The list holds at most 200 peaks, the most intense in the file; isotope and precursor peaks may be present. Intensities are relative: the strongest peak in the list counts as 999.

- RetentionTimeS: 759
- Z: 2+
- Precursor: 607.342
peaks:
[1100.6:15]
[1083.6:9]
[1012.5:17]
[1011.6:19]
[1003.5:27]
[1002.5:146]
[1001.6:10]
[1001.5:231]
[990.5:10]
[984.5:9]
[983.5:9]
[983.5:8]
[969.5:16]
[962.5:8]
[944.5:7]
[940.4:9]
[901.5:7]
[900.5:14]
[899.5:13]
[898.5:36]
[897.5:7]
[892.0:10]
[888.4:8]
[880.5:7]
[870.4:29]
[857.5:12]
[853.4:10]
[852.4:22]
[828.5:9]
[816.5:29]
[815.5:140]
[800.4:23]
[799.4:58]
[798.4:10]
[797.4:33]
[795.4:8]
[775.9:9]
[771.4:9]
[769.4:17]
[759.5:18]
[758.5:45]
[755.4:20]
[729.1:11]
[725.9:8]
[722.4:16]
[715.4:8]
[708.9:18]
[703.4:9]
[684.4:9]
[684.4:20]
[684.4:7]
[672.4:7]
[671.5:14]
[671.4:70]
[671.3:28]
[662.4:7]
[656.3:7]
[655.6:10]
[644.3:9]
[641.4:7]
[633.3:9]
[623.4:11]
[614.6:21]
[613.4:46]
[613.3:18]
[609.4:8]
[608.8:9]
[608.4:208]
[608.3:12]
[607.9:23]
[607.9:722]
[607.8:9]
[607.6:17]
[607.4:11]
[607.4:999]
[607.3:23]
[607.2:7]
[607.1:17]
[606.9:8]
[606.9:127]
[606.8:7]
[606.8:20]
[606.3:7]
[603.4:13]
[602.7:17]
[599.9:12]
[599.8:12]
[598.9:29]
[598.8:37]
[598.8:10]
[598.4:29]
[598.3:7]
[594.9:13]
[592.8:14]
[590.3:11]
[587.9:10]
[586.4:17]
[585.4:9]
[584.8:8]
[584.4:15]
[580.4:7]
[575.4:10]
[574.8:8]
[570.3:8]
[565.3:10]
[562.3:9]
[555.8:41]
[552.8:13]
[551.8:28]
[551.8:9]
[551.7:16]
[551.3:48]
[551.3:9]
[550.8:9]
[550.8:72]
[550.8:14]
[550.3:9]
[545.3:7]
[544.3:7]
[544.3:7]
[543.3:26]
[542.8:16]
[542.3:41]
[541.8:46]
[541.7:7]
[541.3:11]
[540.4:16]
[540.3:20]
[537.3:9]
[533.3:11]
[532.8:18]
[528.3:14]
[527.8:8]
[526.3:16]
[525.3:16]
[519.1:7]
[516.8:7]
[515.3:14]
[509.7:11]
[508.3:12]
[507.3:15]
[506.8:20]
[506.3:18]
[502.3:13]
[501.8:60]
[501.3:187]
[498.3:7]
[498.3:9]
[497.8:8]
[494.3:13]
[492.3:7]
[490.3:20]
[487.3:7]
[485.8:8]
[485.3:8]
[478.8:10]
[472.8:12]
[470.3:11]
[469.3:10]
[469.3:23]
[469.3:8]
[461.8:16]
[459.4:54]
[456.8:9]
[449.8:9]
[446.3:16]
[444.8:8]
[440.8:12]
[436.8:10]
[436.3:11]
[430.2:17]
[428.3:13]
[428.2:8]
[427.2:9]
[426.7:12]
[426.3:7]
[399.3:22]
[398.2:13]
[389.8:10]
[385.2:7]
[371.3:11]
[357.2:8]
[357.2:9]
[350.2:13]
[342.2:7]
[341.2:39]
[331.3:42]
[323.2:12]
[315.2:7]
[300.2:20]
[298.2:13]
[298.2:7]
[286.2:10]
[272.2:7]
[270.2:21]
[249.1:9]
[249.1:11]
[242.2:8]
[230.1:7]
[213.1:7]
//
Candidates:
1. LVGEGSPDKKAL (very strong)
Mods: none | Elemental formula: C53H92N14O18 | Theoretical neutral mass: 1212.6714 Da | Matched intensity: 19% | Organism: Homo sapiens | Neutral mass: 1212.669 Da | Residues the ladder does not order: P7-D8, A11-L12
Fragment matches: a3 (242.2), b3 (270.2), y3 (331.3), b4 (399.3), a5 (428.3), y4 (459.4), y10++ (501.3), b6-H2O (525.3), y11++ (550.8), parent-H2O++ (598.4), y6 (671.4), b8 (755.4), y7 (758.5), y7 M+1 (759.5), y8-H2O (797.4), y8-H2O M+1 (798.4), y8 (815.5), y8 M+1 (816.5), y9 (944.5), y10 (1001.5), b10 (1011.6), y11 (1100.6)

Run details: The material is from Homo sapiens. Digested with chymotrypsin. Tandem mass spectra were obtained on timsTOF Pro 2. Fragment masses are of low resolution, good to about 0.5 m/z.